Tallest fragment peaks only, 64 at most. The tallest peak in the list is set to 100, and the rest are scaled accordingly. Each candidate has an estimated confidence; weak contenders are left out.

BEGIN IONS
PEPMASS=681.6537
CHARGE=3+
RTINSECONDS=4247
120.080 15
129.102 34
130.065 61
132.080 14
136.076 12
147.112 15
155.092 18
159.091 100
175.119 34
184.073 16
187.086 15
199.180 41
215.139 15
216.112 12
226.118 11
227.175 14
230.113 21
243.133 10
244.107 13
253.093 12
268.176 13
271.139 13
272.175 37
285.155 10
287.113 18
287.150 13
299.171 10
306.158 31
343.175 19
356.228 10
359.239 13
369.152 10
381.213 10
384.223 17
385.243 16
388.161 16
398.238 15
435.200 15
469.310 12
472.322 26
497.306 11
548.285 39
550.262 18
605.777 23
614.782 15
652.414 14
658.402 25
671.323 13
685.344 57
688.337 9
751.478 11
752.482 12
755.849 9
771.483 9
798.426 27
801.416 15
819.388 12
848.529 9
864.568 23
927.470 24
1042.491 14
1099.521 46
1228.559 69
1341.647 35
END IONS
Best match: [Carbamyl]-GWTQWIEGDELHLEMR
Posterior probability: 0.99
Runners-up: none in contention
Calculated mass: 2041.9316 Da
Bonds covered: 13 of 15
Source protein: Retinol-binding protein 1 (RBP1, P09455)
Protein positions: 106-121
Peak annotations: 159.091 imm(W), 1228.559 y10, 685.344 y5, 1099.521 y9, 548.285 y4, 1341.647 y11, 175.119 y1, 306.158 y2, 798.426 y6, 927.470 y7, 605.777 y10-18(2+), 230.113 int TQ, 343.175 y5(2+), 287.113 b2, 550.262 y9(2+), 388.161 b3, 435.200 y3, 614.782 y10(2+), 215.139 int IE-28, 1042.491 y8, 671.323 y11(2+), 819.388 y13-18(2+), 243.133 int IE, 755.849 y12-17(2+)

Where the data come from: Sample source (organism): Homo sapiens. Conditions of this sample: clinical group: histologically normal; time: fetal; material: testis; extract: basic reversed-phase peptide fractionation; method: basic reversed-phase fractionation, LTQ Orbitrap Elite; fraction: 08. enzyme=trypsin. Fragmentation | HCD.